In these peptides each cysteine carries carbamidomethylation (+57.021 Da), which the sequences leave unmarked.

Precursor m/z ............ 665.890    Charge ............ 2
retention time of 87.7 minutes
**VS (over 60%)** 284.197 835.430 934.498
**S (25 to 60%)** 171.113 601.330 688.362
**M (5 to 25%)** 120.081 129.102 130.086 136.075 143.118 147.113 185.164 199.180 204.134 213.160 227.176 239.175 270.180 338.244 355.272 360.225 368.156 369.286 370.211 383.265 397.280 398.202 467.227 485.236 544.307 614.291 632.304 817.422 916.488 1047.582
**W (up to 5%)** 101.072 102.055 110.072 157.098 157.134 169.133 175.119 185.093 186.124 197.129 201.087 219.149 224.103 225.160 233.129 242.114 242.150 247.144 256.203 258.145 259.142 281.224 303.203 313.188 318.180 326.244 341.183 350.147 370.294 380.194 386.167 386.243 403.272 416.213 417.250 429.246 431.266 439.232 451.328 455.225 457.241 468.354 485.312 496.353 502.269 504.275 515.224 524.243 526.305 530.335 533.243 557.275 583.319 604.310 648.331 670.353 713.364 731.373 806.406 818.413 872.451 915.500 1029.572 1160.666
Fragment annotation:
147.113	y1 +K
204.134	y2 +G
303.203	y3 +V
360.225	y4 +G
544.307	y6 +PS
601.330	y7 +G
688.362	y8 +S
835.430	y9 +F
934.498	y10 +V
1047.582	y11 +I
1160.666	y12 +L
171.113	b2 +GL
284.197	b3 +L
397.280	b4 +I
496.353	b5 +V
129.102	y1-H2O
130.086	y1-NH3
186.124	y2-H2O
429.246	y5-H2O
583.319	y7-H2O
670.353	y8-H2O
817.422	y9-H2O
916.488	y10-H2O
1029.572	y11-H2O
143.118	a2
256.203	a3
369.286	a4
468.354	a5
157.098	int(GV)
185.093	int(PS)
185.164	int(IV-CO)
199.180	int(LL-CO)
213.160	int(IV)
219.149	int(VF-CO)
224.103	int(SGP-H2O)
227.176	int(LL)
242.114	int(SGP)
247.144	int(VF)
326.244	int(LIV)
341.183	int(PSGV)
398.202	int(PSGVG)
120.081	immonium F
ID: GLLIVFSGPSGVGK
Est. probability: 0.99
Close rivals: nothing close
Theoretical neutral mass: 1329.7656 Da; Cleavages seen: 11 of 13; Protein match: Guanylate kinase (gmk, Q8DVK6); Taxon: Streptococcus mutans; Observed mass: 1329.765 Da

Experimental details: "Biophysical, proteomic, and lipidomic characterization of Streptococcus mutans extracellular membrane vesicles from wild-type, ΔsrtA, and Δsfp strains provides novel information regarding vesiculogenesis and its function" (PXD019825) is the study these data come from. The sample is from Streptococcus mutans serotype C. Sample details: material: cytoplasmic membrane; medium: Terleckyj defined medium; genotype: srtA deletion. Protein cleavage by trypsin. The measurements were made on Q Exactive HF.